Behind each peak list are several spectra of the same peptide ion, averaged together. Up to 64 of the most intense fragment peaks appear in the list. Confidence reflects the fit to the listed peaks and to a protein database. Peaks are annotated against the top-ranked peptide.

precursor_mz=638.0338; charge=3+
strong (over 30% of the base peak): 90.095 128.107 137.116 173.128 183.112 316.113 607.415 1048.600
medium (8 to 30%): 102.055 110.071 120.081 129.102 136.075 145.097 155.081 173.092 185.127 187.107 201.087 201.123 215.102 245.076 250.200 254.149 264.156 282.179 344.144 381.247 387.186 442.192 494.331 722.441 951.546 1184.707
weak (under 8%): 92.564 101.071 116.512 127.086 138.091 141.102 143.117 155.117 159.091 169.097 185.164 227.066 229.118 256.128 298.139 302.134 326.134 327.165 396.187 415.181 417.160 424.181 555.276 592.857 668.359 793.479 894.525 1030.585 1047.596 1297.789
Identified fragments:
ion	m/z
imm E	102.055
a2	173.128
b2-H2O	183.112
y1	185.127
b2	201.123
b3-H2O	254.149
internal-PGT	256.128
y2	282.179
internal-TAE	302.134
internal-AED	316.113
internal-EDV-H2O	326.134
internal-PGTA	327.165
internal-EDV	344.144
y3	381.247
internal-AEDV	415.181
internal-TAED	417.160
internal-PGTAD	442.192
y4	494.331
internal-PGTADI	555.276
y11(2+)	592.857
y5	607.415
y6	722.441
y7	793.479
y8	894.525
y9	951.546
y10-H2O	1030.585
y10	1048.600
y11	1184.707
y12	1297.789
Leading candidate: VTAEDVLK[Label:13C(6)15N(2)]PGTADILVPR[Label:13C(6)15N(4)] [firm]
Order taken from the database: V1-T2, A3-V6

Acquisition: Species: Escherichia coli. Fragmentation mode: HCD.